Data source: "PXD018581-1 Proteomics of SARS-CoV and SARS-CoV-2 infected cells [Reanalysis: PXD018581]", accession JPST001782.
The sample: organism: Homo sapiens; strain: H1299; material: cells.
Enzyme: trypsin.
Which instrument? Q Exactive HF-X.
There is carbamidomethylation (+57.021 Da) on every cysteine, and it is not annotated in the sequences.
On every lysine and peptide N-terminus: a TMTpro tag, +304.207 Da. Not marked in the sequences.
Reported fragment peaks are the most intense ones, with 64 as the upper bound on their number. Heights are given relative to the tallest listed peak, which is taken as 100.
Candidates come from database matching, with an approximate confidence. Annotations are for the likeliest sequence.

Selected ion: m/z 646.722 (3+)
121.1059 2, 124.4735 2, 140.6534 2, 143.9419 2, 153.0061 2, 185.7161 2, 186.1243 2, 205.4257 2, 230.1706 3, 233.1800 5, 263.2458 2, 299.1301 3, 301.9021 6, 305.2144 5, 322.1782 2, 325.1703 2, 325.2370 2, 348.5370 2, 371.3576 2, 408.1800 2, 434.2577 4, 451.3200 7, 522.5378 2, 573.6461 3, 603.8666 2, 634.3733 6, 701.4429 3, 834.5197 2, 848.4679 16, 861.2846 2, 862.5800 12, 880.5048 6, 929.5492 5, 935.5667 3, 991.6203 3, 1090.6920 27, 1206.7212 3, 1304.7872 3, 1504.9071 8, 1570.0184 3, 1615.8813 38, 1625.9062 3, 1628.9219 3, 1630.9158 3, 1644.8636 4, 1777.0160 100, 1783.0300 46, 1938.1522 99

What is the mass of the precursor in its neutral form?
From (m/z − 1.00728) × 3 we get 1937.144 Da.

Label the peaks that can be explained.
  451.3200 y1
  862.5800 y5
  991.6203 y6
  1090.6920 y7
  1304.7872 y9
  1504.9071 y11
  434.2577 b1
  634.3733 b3
  848.4679 b5
  1938.1522 precursor
  305.2144 whole tag

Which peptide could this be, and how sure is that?
ESIVDVEGVVRK
ID confidence: high
Also possible: none